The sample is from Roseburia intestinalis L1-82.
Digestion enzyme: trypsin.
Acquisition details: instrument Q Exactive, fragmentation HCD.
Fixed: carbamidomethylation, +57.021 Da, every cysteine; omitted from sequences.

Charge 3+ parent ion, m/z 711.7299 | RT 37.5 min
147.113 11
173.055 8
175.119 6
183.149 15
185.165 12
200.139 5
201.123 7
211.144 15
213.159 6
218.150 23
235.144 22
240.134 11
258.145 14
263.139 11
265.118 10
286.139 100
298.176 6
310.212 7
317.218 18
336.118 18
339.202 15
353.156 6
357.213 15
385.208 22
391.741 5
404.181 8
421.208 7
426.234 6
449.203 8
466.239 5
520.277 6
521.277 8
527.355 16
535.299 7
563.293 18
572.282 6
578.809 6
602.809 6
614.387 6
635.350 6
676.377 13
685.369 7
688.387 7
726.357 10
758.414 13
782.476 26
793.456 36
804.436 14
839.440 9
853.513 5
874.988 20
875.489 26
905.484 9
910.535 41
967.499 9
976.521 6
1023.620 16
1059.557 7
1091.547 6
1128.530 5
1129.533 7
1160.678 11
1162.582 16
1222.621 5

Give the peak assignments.
147.113: y1 +K, 218.150: y2 +A, 317.218: y3 +V, 527.355: y5 +PI, 614.387: y6 +S, 782.476: y8 +PA, 391.741: y8^2, 853.513: y9 +A, 910.535: y10 +G, 1023.620: y11 +I, 1160.678: y12 +H, 688.387: y14^2 +SQ, 793.456: y16^2 +PL, 874.988: y17^2 +Y, 173.055: b2 +GD, 286.139: b3 +L, 385.208: b4 +V, 758.414: b7 +YPL, 200.139: y2-H2O, 201.123: y2-NH3, 258.145: a3, 357.213: a4, 183.149: int(PL-CO), 185.165: int(LV-CO), 211.144: int(PL), 213.159: int(LV), 235.144: int(VY-CO), 240.134: int(APA), 263.139: int(VY), 298.176: int(PLS), 310.212: int(PIV), 339.202: int(IGAP), 353.156: int(SQH), 426.234: int(PLSQ), 466.239: int(LSQH), 563.293: int(PLSQH), 676.377: int(PLSQHI), 875.489: y17^2 isotope

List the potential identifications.
GDLVYPLSQHIGAPASPIVAK, very strong

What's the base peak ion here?
m/z 286.139 corresponds to b3, i.e. the first 3 residues (GDL), charge 1+.